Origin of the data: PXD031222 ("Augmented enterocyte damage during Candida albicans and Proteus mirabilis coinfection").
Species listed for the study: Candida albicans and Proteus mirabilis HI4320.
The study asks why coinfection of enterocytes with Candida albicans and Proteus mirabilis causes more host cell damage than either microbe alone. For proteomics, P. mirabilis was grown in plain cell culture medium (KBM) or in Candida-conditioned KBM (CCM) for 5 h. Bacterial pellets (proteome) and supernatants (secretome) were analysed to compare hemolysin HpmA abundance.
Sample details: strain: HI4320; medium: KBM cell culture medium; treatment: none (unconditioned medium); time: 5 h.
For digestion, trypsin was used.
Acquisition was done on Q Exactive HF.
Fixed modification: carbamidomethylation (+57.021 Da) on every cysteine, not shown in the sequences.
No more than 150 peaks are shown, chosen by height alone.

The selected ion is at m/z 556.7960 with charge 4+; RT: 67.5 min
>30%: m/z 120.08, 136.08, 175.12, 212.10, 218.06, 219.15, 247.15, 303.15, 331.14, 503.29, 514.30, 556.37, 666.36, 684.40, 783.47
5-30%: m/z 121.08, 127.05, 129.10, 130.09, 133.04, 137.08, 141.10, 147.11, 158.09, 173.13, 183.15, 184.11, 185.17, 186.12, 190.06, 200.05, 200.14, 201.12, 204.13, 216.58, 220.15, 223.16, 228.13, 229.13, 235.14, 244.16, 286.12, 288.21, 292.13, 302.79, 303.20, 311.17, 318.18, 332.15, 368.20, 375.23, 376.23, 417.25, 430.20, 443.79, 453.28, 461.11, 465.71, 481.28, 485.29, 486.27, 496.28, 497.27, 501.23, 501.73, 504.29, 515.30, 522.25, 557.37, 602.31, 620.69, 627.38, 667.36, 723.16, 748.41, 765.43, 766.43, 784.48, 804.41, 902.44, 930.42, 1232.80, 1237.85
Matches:
  FVAPNTGGSHHAALVVYQSIR (90%)
Calculated mass: 2223.1549 Da; Backbone bonds with an ion: 8 of 20; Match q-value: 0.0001; Neutral mass: 2223.155 Da; Order not shown by the fragments: F1-V2, P4-V15
Identified fragments: 120.08 imm. F | 121.08 imm. F iso1 | 136.08 imm. Y | 137.08 imm. Y iso1 | 158.09 y1-NH3 | 175.12 y1 | 219.15 a2 | 220.15 a2 iso1 | 229.13 b2-H2O | 247.15 b2 | 288.21 y2 | 318.18 b3 | 375.23 y3 | 485.29 y4-H2O | 486.27 y4-NH3 | 503.29 y4 | 504.29 y4 iso1 | 666.36 y5 | 667.36 y5 iso1 | 748.41 y6-NH3 | 765.43 y6 | 766.43 y6 iso1